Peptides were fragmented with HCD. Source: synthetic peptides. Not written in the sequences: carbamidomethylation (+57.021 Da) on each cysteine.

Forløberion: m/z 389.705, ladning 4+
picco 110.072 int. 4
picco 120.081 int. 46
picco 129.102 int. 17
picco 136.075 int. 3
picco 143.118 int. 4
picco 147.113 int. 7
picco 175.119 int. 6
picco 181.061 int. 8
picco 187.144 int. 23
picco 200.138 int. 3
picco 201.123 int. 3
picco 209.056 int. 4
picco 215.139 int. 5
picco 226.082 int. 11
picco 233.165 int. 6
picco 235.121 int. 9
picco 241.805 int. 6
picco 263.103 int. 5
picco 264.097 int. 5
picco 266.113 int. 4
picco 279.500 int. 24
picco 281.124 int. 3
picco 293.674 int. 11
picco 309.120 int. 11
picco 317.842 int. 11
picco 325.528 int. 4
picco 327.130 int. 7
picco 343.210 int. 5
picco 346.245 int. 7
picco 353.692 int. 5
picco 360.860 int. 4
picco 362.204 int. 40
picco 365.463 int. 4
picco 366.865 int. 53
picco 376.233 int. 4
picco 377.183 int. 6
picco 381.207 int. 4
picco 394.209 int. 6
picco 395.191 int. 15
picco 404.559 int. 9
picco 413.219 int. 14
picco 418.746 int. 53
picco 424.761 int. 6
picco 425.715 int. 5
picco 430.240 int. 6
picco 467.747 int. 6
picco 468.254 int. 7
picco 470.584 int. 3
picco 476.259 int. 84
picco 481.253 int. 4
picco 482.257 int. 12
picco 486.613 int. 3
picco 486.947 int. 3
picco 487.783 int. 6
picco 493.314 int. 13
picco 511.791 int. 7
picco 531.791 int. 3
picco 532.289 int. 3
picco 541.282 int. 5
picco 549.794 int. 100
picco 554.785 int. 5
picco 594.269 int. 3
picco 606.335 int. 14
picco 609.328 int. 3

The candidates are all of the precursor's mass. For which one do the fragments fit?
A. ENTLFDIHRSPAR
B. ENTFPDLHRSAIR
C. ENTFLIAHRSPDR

The answer is A.

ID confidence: 0.99
Peak labels: [(175.12, "y(1)"), (343.21, "y(3)"), (430.24, "y(4)"), (293.67, "y(5)²⁺"), (362.20, "y(6)²⁺"), (241.81, "y(6)³⁺"), (418.75, "y(7)²⁺"), (279.50, "y(7)³⁺"), (476.26, "y(8)²⁺"), (317.84, "y(8)³⁺"), (549.79, "y(9)²⁺"), (366.87, "y(9)³⁺"), (606.34, "y(10)²⁺"), (404.56, "y(10)³⁺"), (353.69, "y(6)-NH3²⁺"), (467.75, "y(8)-NH3²⁺"), (541.28, "y(9)-NH3²⁺"), (226.08, "b(2)-H2O"), (327.13, "b(3)-H2O"), (554.79, "b(9)-H2O²⁺"), (187.14, "int. TL-CO"), (215.14, "int. TL"), (263.10, "int. FD"), (110.07, "immonium H"), (120.08, "immonium F")]